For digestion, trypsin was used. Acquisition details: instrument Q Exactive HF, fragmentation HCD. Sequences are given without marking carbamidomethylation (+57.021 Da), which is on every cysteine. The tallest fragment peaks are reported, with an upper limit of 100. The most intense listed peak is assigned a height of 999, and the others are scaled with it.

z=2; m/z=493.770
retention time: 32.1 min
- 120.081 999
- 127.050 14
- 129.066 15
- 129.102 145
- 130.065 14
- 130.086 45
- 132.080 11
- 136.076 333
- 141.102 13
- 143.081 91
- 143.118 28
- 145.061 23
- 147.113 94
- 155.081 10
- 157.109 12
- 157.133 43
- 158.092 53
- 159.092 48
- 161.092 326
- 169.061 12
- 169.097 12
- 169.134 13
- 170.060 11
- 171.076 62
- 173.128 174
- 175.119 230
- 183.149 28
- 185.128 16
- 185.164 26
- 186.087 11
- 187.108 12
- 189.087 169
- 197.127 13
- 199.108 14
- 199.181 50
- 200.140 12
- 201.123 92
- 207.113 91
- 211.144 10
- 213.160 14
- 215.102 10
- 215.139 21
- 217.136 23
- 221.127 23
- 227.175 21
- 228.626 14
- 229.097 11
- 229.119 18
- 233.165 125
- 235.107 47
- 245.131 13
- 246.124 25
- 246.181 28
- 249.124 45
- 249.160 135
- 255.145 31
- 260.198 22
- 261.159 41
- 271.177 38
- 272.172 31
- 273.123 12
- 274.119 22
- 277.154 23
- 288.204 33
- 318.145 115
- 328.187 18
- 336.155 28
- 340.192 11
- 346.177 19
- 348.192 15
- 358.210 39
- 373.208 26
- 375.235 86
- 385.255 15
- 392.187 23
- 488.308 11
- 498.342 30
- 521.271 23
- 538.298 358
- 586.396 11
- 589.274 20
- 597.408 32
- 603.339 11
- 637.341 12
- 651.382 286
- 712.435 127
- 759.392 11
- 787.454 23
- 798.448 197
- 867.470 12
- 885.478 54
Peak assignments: y(1)+ +R 175.119; y(2)+ +L 288.204; y(3)+ +S 375.235; y(4)+ +Y 538.298; y(5)+ +L 651.382; y(6)+ +F 798.448; y(7)+ +S 885.478; b(2)+ +TS 189.087; b(3)+ +F 336.155; y(1)-H2O+ 157.109; y(1)-NH3+ 158.092; y(2)-NH3+ 271.177; y(3)-NH3+ 358.210; y(4)-NH3+ 521.271; y(7)-H2O+ 867.470; b(2)-H2O+ 171.076; b(3)-H2O+ 318.145; a(2)+ 161.092; int. SL-CO 173.128; int. SL 201.123; int. SF-CO 207.113; int. FL-CO 233.165; int. SF 235.107; int. LY-CO 249.160; int. FL 261.159; int. LY 277.154; int. SFL 348.192; Imm-F 120.081; Imm-Y 136.076
Candidates, best first:
- TSFLYSLR - confident
Monoisotopic mass: 985.5233 Da
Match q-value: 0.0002
Precursor neutral mass: 985.525 Da
Residues whose order the peaks leave open: none